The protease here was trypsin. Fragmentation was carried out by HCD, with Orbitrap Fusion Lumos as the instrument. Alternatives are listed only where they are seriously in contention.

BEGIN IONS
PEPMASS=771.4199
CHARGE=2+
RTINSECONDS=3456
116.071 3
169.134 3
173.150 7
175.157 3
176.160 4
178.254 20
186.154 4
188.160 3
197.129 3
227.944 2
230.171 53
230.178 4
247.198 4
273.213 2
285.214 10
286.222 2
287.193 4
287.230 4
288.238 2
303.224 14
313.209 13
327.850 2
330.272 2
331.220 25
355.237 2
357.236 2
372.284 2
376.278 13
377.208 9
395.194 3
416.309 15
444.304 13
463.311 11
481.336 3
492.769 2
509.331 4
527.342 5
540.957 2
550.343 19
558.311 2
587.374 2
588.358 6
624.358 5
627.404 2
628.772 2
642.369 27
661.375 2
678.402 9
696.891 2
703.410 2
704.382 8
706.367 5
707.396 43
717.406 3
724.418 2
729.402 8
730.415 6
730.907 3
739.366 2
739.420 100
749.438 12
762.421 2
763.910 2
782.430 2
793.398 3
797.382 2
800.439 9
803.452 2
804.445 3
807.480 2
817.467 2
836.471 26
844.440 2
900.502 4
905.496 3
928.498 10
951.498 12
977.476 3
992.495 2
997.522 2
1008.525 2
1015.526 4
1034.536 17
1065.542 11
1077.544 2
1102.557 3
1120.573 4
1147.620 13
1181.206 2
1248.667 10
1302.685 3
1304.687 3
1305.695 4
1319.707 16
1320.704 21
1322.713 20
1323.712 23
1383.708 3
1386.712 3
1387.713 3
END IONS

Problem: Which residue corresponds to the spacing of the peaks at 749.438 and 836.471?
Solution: A difference of 87.033 is observed; it matches serine (S), residue mass 87.032.

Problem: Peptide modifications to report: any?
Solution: Yes. Reportable: a TMT 6/10/11-plex tag on the N-terminus, oxidation on M3 and a TMT 6/10/11-plex tag on K10.

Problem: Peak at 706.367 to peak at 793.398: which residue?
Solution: With a residue mass of 87.032, serine (S) matches the gap of 87.031.

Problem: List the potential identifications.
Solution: (+229.16)-TLM(+15.99)DSAQSSK(+229.16)
Certainty: almost certain

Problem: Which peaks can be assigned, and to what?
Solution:
  230.171 tag ion
  303.224 a1
  331.220 b1
  376.278 y1
  416.309 a2
  444.304 b2
  463.311 y2
  527.342 b3-CH4SO
  550.343 y3
  642.369 b4-CH4SO
  661.375 y4-NH3
  678.402 y4
  706.367 b4
  729.402 b5-CH4SO
  739.420 p-CH4SO++
  749.438 y5
  762.421 p-H2O++
  793.398 b5
  800.439 b6-CH4SO
  836.471 y6
  928.498 b7-CH4SO
  951.498 y7
  992.495 b7
  1015.526 b8-CH4SO
  1034.536 y8-CH4SO
  1102.557 b9-CH4SO
  1147.620 y9-CH4SO

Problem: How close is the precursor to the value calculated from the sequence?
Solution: The error is +5.2 ppm, given a calculated m/z of 771.4159.

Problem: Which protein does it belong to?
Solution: Twitching motility protein (Dhaf_3527, B8FQ84), residues 53 to 62.